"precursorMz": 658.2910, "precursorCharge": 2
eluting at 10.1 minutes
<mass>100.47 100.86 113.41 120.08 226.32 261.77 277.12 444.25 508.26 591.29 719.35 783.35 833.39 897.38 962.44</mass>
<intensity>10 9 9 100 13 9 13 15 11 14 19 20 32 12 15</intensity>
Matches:
#1 AAFENQM(+15.99)SVM(+15.99)R	fairly confident
Elemental formula: C53H86N16O19S2 | Mass error: -1.7 ppm | Source protein: Phosphatidylinositol 4-kinase type 2-beta (Pi4k2b, Q8CBQ5) | Location: 400-410 | Measured neutral mass: 1314.567 Da | Stretches of unproven order: A1-E4, Q6-M7, S8-R11
Labelled peaks: imm F at 120.08; int(FE) at 277.12; y4-64 at 444.25; y4 at 508.26; y5-64 at 591.29; y6-64 at 719.35; y6 at 783.35; y7-64 at 833.39; y7 at 897.38; y8-64 at 962.44

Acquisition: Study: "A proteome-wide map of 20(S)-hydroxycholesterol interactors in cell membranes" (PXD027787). Material from Mus musculus was analysed. Sample conditions: strain: NIH3T3; material: cell lysate; extract: biotinylated 20(S)-hydroxycholesterol probe pulldown. Proteins were proteolysed with trypsin. The fragmentation method was HCD.